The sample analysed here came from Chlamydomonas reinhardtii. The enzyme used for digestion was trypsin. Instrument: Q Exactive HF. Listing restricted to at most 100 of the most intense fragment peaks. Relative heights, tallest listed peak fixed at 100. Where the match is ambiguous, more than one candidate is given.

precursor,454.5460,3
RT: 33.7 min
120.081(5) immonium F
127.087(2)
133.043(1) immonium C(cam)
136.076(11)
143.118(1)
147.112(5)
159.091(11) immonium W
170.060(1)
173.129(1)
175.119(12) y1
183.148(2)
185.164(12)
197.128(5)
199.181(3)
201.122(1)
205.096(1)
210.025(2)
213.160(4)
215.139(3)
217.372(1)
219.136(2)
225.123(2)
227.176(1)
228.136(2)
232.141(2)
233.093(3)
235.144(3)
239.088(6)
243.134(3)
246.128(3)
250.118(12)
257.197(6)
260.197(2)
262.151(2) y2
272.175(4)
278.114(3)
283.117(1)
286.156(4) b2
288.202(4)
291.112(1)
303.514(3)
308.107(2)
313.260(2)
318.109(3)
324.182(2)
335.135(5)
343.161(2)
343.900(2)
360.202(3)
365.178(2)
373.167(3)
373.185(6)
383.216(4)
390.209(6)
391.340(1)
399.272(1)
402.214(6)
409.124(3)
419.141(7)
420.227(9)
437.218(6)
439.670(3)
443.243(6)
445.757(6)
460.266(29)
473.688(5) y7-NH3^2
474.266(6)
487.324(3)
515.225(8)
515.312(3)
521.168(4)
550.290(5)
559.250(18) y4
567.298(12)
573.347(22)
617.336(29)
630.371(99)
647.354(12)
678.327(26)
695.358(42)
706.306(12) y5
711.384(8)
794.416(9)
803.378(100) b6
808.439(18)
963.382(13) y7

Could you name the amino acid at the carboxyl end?
Arginine [R].

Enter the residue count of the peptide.
Peptide length = 10 residues.

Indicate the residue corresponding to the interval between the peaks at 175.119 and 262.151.
The match is serine (S): gap 87.032, residue mass 87.032.

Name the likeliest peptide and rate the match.
VWIC[Carbamidomethyl]PFC[Carbamidomethyl]HSR - 0.95
Probably co-isolated: NYGIWVR (2+, m/z 454.24): b2 (278.114); b3 (335.135); y3 (460.266); y4 (573.347); y5 (630.371)